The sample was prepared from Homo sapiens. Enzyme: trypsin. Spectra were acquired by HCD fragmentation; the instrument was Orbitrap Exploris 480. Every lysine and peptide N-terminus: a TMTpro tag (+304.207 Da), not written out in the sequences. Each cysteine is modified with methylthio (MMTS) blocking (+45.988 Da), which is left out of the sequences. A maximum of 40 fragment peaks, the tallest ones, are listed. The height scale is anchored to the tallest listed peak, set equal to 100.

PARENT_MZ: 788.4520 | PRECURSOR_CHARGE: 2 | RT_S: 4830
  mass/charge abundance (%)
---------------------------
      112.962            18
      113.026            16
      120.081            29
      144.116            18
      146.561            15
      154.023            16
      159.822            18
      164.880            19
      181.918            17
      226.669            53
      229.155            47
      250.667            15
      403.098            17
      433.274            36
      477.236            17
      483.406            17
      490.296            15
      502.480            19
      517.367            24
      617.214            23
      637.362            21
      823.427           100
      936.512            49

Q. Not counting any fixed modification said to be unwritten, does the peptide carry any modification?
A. No.

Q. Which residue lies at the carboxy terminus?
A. L/I = leucine or isoleucine.

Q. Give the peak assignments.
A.
- y2 +PL, 229.155
- b1 +Q, 433.274
- b2 +G, 490.296
- b3 +F, 637.362
- b5 +GE, 823.427
- b6 +L, 936.512
- F immonium, 120.081

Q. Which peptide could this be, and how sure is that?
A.
#1 QGFGELLQAVPL - confident, 99%

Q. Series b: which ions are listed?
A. b1, b2, b3, b5 and b6.

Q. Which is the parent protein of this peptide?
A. DNA repair nuclease/redox regulator APEX1 (APEX1, P27695), residues 238 to 249.

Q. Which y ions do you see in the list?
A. y2.